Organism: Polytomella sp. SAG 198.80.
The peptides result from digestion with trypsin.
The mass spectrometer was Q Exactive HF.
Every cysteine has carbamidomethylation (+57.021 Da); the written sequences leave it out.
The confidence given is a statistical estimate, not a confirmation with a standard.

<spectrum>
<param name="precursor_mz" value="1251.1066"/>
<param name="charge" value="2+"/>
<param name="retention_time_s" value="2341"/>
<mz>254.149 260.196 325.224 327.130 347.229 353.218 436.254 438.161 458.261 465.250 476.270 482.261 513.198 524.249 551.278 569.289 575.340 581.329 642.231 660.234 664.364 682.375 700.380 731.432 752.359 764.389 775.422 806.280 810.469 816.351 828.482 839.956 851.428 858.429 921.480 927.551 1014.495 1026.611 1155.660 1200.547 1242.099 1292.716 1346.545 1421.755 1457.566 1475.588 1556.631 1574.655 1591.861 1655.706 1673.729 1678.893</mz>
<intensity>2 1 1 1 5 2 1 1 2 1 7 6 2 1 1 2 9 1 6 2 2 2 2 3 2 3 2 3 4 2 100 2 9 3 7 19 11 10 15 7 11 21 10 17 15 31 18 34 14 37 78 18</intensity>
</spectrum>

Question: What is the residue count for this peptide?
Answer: 23 residues long.

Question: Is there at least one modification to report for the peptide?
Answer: No, nothing to report.

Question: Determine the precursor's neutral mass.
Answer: 2500.199 Da, which is the difference m/z − 1.00728 multiplied by 2.

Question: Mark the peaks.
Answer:
- 260.196: y2 +LK
- 347.229: y3 +S
- 476.270: y4 +E
- 575.340: y5 +V
- 731.432: y7 +GV
- 828.482: y8 +P
- 927.551: y9 +V
- 1026.611: y10 +V
- 1155.660: y11 +E
- 1292.716: y12 +H
- 1421.755: y13 +E
- 1591.861: y15 +GL
- 1678.893: y16 +S
- 839.956: y16^2
- 921.480: y17^2 +Y
- 1346.545: b12
- 1475.588: b13 +E
- 1574.655: b14 +V
- 1673.729: b15 +V
- 458.261: y4-H2O
- 810.469: y8-H2O
- 327.130: b3-H2O
- 513.198: b5-H2O
- 642.231: b6-H2O
- 806.280: b7-NH3
- 1457.566: b13-H2O
- 1556.631: b14-H2O
- 1655.706: b15-H2O
- 1242.099: p-H2O^2
- 254.149: internal VPG
- 353.218: internal VVPG
- 482.261: internal PGVVE
- 569.289: internal PGVVES

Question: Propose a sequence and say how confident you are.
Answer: {"ENTEGEYSGLEHEVVPGVVESLK": "secure, 99%"}

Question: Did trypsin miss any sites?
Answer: Count: 0.

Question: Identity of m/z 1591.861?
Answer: The m/z 1591.861 peak is y15, meaning the last 15 residues (GLEHEVVPGVVESLK), charge 1+.

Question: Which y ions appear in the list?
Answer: y2, y3, y4, y5, y7, y8, y9, y10, y11, y12, y13, y15, y16 and y17.